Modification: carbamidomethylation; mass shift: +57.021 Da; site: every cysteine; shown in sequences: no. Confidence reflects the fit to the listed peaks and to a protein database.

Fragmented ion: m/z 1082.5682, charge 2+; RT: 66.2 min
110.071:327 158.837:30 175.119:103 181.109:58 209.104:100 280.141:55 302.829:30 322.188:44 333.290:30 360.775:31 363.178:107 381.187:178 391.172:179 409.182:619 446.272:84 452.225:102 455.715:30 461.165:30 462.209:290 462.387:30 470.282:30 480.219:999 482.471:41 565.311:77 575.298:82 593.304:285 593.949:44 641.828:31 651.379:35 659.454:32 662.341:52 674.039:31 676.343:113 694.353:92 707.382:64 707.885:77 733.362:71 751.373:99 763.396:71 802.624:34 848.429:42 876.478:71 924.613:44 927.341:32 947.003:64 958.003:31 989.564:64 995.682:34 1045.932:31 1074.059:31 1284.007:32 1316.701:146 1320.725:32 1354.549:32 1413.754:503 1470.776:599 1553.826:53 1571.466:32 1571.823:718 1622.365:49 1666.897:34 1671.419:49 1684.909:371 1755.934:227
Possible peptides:
  (ac)-ASAHAITGPPTELITSEVTAR	very strong
Monoisotopic mass: 2163.1172 Da
Bond coverage: 13 of 20
From protein: Collagen alpha-1(XIV) chain (COL14A1, Q05707)
Position in protein: 347-367
Precursor neutral mass: 2163.122 Da
Labelled peaks: {"y1": 175.119, "y4": 446.272, "y6": 662.341, "y7": 763.396, "y8": 876.478, "y9": 989.564, "y12": 1316.701, "y13": 1413.754, "y13^2": 707.382, "y14": 1470.776, "y15": 1571.823, "y16": 1684.909, "y17": 1755.934, "y18^2": 947.003, "b4": 409.182, "b5": 480.219, "b6": 593.304, "b7": 694.353, "b8": 751.373, "b9": 848.429, "y15-18": 1553.826, "y16-18": 1666.897, "b4-18": 391.172, "b5-18": 462.209, "b6-18": 575.298, "b7-18": 676.343, "b8-18": 733.362, "a4": 381.187, "a5": 452.225, "a6": 565.311, "precursor-17^2": 1074.059, "internal AH-28": 181.109, "internal AH": 209.104, "internal AHA": 280.141, "internal HAI": 322.188, "imm. H": 110.071, "y13^2+i": 707.885}

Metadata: The sample was taken from Homo sapiens. Experimental condition: clinical group: histologically normal; time: adult; material: testis; extract: SDS-PAGE gel protein fractionation; method: gel fractionation, LTQ Orbitrap Elite; fraction: 05. Digestion protease: trypsin. Fragmentation = HCD.